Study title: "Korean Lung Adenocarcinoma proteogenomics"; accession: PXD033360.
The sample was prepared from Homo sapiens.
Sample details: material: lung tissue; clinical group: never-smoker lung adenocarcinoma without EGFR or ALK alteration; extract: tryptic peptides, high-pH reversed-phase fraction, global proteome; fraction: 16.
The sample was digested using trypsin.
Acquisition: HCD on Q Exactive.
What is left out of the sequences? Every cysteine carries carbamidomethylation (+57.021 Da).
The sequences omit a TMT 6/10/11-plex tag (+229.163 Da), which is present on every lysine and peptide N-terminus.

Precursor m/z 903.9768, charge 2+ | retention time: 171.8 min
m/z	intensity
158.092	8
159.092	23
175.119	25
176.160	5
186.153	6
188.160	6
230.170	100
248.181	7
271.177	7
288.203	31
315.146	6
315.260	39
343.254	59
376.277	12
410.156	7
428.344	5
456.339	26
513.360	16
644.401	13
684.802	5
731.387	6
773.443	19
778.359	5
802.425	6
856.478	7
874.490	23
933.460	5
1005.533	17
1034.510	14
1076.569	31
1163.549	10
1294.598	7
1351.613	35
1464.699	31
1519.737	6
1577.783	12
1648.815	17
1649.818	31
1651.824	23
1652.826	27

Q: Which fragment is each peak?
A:
175.119: y1
288.203: y2
731.387: y5
802.425: y6
933.460: y7
1034.510: y8
1163.549: y9
1294.598: y10
1351.613: y11
1464.699: y12
343.254: b1
456.339: b2
513.360: b3
644.401: b4
773.443: b5
874.490: b6
1005.533: b7
1076.569: b8
1519.737: b11
158.092: y1-17
271.177: y2-17
856.478: b6-18
315.260: a1
428.344: a2
315.146: int. WQ
159.092: immonium W
230.170: tag ion

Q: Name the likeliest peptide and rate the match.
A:
#1 LLGMETMAWQEIR, 0.99

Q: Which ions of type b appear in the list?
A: b1, b2, b3, b4, b5, b6, b7, b8 and b11.

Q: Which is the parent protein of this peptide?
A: Complement C2 (C2, P06681), residues 356 to 368.